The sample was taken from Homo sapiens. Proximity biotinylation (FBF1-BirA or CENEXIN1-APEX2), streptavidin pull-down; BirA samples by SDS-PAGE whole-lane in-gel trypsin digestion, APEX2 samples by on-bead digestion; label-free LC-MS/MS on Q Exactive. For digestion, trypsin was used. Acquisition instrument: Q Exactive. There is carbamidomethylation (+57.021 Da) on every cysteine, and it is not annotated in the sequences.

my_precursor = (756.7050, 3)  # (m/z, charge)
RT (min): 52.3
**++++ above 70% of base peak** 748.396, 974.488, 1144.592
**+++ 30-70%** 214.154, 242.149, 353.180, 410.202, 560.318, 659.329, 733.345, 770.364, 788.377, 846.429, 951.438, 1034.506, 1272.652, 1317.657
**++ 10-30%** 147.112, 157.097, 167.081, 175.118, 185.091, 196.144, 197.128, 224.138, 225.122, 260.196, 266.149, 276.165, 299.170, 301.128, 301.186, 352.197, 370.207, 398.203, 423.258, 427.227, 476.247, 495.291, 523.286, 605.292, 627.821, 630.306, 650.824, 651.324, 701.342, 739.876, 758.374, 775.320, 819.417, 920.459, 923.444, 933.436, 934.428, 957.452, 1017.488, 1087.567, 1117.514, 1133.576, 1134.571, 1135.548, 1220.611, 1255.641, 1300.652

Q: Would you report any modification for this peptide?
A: No, none.

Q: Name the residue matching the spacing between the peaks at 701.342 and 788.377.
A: The residue mass of serine (S) is 87.032, which matches the gap of 87.035.

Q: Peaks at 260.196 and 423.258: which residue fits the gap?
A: Gap 163.062: tyrosine (Y), residue mass 163.063.

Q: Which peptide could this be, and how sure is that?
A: KVDATDASYPSVNTCVHYLK (confidence 0.99)

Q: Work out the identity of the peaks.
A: 147.112 (y1); 260.196 (y2); 398.203 (internal PSVN); 423.258 (y3); 560.318 (y4); 630.306 (b6); 650.824 (y11-17^2); 651.324 (y11-17^2 13C); 659.329 (y11^2); 701.342 (b7); 770.364 (b8-18); 788.377 (b8); 819.417 (y6); 920.459 (y7); 923.444 (a9); 933.436 (b9-18); 951.438 (b9); 1017.488 (y8-17); 1034.506 (y8); 1117.514 (b11-18); 1133.576 (y9); 1134.571 (y9 13C); 1220.611 (y10); 1317.657 (y11)

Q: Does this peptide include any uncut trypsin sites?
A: 1, on the C-terminal side of K1.

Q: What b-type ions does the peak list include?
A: b6, b7, b8 and b9.

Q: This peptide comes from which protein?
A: E3 ubiquitin-protein ligase HECTD1 (HECTD1, Q9ULT8), residues 2565 to 2584.

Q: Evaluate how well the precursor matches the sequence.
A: By calculation the m/z is 756.7037, which means an error of +1.7 ppm.